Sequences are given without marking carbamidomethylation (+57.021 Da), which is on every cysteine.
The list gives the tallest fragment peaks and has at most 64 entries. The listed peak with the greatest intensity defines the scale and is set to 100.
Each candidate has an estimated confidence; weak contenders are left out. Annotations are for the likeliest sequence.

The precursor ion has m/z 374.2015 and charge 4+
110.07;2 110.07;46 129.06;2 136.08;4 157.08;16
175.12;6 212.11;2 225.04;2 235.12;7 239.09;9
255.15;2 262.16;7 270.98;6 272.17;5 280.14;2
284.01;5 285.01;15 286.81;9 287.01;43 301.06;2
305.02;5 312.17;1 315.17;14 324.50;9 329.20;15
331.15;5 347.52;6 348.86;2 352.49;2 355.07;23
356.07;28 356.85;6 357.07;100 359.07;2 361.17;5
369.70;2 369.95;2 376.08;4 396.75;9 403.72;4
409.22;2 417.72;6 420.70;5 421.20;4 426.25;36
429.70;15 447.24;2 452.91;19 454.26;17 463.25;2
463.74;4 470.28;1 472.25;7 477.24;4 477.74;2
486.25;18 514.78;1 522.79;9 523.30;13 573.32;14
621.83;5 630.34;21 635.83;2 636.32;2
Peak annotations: imm H = 110.07, y4 = 426.25, y11 2+ = 630.34, y12 3+ = 452.91, b8 2+ = 486.25, y8 2+ = 454.26, y3 = 329.20, b7 2+ = 429.70, y10 2+ = 573.32, y5 = 523.30, y9 2+ = 522.79, y7 2+ = 396.75, b8 3+ = 324.50, b7 3+ = 286.81, b2 = 235.12, y5 2+ = 262.16, b9 3+ = 356.85, y1 = 175.12, b7-H2O 2+ = 420.70, y2 = 272.17, y11-NH3 2+ = 621.83, b3-H2O = 331.15, b8-H2O 2+ = 477.24, b7-NH3 2+ = 421.20, y4-NH3 = 409.22, y9 3+ = 348.86, internal-PN = 212.11, precursor-H2O 4+ = 369.70, y2-NH3 = 255.15, precursor-NH3 4+ = 369.95, y3-NH3 = 312.17
Top candidate: HPNTHDRLPPGPR (prob. 0.99)
Mods: none; Calculated mass: 1492.7647 Da; Error: +8.1 ppm; Matched intensity: 49%; From protein: Cytochrome P450 2B6 (CYP2B6, P20813); Protein positions: 23-35; Precursor neutral mass: 1492.777 Da

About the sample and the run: In terms of species, the sample is from Homo sapiens. Protease used: trypsin. Ion dissociation was performed by HCD.